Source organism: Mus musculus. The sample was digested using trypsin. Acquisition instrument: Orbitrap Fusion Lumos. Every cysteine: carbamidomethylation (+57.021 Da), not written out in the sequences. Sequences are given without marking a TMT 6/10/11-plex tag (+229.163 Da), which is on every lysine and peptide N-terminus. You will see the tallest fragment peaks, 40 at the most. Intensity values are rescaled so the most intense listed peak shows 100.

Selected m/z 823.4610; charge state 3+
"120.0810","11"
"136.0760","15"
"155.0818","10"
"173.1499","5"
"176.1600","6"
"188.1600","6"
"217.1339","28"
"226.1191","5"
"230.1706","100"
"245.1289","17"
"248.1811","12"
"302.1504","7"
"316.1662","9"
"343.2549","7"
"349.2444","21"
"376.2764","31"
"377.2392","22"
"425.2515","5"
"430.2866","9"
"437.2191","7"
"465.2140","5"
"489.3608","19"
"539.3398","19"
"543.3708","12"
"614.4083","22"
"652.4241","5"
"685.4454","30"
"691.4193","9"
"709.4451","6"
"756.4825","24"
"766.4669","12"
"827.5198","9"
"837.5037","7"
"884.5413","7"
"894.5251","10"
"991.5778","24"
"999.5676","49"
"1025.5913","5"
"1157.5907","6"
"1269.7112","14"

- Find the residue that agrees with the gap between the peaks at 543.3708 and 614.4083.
  The step is 71.0375; alanine (A) has residue mass 71.0371 and matches it.

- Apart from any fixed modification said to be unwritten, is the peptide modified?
  Negative.

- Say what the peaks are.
  120.0810 imm. F
136.0760 imm. Y
155.0818 int(PG)
217.1339 int(PF-CO)
226.1191 int(PGA)
230.1706 tag ion
245.1289 int(PF)
316.1662 int(PFA)
343.2549 b1
376.2764 y1
430.2866 b2
539.3398 y2
543.3708 b3
614.4083 b4
652.4241 y3
685.4454 b5
709.4451 y4
756.4825 b6
766.4669 y5
827.5198 b7
837.5037 y6
884.5413 b8
894.5251 y7
991.5778 y8
999.5676 b9

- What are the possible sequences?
  LSLAAAAGDPFAYPGAGGLYK
Reliability: very high

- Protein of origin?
  SRC kinase signaling inhibitor 1 (Srcin1, A0A571BG39), residues 409 to 429.

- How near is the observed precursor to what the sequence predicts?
  The calculated m/z is 823.4578, so the error is +3.8 ppm.